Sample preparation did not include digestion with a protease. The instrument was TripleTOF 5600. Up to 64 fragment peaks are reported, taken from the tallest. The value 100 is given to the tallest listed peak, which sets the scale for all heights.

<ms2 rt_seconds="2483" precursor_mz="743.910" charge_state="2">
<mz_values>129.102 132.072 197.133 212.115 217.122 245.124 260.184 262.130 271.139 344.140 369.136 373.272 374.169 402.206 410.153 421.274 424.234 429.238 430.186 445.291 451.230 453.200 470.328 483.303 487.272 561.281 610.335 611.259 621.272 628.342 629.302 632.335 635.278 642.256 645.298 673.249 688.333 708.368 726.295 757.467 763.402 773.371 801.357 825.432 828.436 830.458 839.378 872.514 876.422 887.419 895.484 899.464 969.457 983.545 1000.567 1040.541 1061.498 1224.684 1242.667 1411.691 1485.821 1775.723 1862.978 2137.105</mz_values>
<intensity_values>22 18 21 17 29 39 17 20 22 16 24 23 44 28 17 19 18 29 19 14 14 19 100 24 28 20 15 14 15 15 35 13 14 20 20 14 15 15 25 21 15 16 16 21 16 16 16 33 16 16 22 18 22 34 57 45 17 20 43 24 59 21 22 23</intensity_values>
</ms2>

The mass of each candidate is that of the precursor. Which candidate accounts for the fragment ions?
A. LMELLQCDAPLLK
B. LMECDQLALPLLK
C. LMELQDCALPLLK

LMELQDCALPLLK (C). The matched b and y ions number 7 for A, 5 for B and 9 for C.

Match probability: 0.99
Fragment assignments:
373.272 y3
470.328 y4
757.467 y7
872.514 y8
1000.567 y9
1242.667 y11
245.124 b2
374.169 b3
487.272 b4
129.102 y1-18
983.545 y9-17
1224.684 y11-18